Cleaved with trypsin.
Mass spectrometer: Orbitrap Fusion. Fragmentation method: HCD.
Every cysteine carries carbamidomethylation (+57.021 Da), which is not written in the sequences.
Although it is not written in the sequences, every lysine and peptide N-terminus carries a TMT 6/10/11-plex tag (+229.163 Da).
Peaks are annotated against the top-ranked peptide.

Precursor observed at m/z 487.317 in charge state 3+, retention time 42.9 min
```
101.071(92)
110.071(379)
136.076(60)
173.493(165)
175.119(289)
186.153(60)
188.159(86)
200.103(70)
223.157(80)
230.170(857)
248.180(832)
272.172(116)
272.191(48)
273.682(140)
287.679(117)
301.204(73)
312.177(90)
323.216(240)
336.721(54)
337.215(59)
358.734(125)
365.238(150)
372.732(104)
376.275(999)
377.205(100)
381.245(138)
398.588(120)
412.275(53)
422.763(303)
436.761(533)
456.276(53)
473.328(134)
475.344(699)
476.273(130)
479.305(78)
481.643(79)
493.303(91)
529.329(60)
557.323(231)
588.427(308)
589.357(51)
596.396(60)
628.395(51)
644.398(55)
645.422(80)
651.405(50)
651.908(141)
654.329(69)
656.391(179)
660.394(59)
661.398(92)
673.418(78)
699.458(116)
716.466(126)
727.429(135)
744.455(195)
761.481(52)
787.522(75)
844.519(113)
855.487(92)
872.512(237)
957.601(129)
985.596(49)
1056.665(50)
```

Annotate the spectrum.
101.07 (Q immonium) | 200.10 (internal AQ) | 230.17 (tag ion) | 287.68 (b3++) | 337.22 (b4++) | 372.73 (b5++) | 376.28 (y1) | 436.76 (b6++) | 456.28 (b2-NH3) | 475.34 (y2) | 481.64 (parent-NH3+++) | 493.30 (b7++) | 529.33 (y8-NH3++) | 557.32 (b3-NH3) | 588.43 (y3) | 645.42 (a4) | 656.39 (b4-NH3) | 673.42 (b4) | 699.46 (y4-NH3) | 727.43 (b5-NH3) | 744.46 (b5) | 787.52 (y5) | 844.52 (a6) | 855.49 (b6-NH3) | 872.51 (b6) | 957.60 (a7) | 985.60 (b7) | 1056.67 (y8-H2O)

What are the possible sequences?
RSTVAQLVK
Reliability: confident, 99%

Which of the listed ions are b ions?
b3, b4, b5, b6 and b7.

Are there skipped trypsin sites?
Uncut after R1; total 1.

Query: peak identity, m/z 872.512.
At m/z 872.512 the ion is b6, which denotes the first 6 residues (RSTVAQ), charge 1+.

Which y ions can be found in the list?
y1, y2, y3 and y5.